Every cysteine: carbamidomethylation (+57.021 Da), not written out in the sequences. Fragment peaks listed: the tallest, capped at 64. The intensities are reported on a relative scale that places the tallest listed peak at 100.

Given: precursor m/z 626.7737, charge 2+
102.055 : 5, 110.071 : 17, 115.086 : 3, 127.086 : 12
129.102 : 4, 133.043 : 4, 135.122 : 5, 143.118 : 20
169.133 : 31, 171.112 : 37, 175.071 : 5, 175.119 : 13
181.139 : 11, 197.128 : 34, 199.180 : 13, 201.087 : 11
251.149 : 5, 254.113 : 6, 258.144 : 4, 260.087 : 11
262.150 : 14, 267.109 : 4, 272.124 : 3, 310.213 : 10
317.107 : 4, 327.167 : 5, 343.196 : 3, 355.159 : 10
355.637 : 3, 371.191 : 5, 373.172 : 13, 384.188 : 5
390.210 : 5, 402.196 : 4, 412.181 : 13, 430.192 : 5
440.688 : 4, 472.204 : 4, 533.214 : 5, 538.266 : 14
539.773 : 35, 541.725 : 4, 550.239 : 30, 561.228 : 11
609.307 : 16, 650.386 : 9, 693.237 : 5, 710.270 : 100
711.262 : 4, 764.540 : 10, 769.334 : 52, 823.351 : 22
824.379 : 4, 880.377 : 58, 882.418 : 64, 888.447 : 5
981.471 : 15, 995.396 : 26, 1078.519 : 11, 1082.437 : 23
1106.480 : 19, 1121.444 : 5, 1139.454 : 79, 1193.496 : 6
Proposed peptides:
1. IGSDGLCCQSR | high, 99%
Modifications: only the fixed ones
Calculated mass: 1251.5336 Da
Mass error: -0.6 ppm
Share of listed intensity explained: 53%
Cleavages seen: 10 of 10
From protein: ATP-dependent RNA helicase DDX1 (DDX1, Q92499)
Organism: Homo sapiens
Precursor neutral mass: 1251.533 Da
Order taken from the database: none
Assignments: 175.119 y(1)+ | 262.150 y(2)+ | 390.210 y(3)+ | 550.239 y(4)+ | 710.270 y(5)+ | 355.637 y(5)++ | 823.351 y(6)+ | 412.181 y(6)++ | 880.377 y(7)+ | 440.688 y(7)++ | 995.396 y(8)+ | 1082.437 y(9)+ | 541.725 y(9)++ | 1139.454 y(10)+ | 171.112 b(2)+ | 258.144 b(3)+ | 373.172 b(4)+ | 430.192 b(5)+ | 533.214 y(4)-NH3+ | 693.237 y(5)-NH3+ | 1121.444 y(10)-H2O+ | 561.228 y(10)-H2O++ | 355.159 b(4)-H2O+ | 143.118 a(2)+ | 402.196 a(5)+ | 260.087 int. GSD | 317.107 int. GSDG | 133.043 immonium C(cam)

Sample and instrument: Sample from Homo sapiens. Fragmentation mode: HCD.